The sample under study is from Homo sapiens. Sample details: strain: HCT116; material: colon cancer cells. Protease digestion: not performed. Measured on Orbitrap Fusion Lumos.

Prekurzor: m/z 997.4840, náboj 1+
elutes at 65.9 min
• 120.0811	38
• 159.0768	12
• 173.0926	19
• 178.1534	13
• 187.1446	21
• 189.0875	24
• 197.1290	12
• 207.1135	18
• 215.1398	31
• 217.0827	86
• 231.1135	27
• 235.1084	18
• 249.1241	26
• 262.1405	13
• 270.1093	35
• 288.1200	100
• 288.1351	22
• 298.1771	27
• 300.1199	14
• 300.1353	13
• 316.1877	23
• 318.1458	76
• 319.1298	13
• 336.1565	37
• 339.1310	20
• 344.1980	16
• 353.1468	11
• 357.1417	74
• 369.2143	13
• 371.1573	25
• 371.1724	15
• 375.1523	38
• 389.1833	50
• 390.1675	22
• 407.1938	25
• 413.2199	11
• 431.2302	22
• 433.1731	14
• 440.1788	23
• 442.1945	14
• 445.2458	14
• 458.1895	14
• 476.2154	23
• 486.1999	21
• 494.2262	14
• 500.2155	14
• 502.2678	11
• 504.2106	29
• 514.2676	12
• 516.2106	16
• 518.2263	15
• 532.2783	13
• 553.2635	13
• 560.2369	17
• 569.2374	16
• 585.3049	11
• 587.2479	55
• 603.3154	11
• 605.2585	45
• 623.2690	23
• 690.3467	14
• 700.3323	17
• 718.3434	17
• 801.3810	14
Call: SEASFTLTAA (confidence 99%)
Modified residues: none | Molecular formula: C43H68N10O17 | Precursor mass error: +0.3 ppm | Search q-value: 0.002 | Protein match: A-kinase anchor protein 12 (AKAP12, Q02952) | Location: 1415-1424 | Precursor neutral mass: 996.477 Da
What each peak is: 262.1405 = y3+, 217.0827 = b2+, 288.1200 = b3+, 375.1523 = b4+, 623.2690 = b6+, 504.2106 = b5-H2O+, 605.2585 = b6-H2O+, 718.3434 = b7-H2O+, 189.0875 = a2+, 298.1771 = TLT-H2O internal, 316.1877 = TLT internal, 318.1458 = SFT-H2O internal, 336.1565 = SFT internal, 407.1938 = ASFT internal, 120.0811 = Imm-F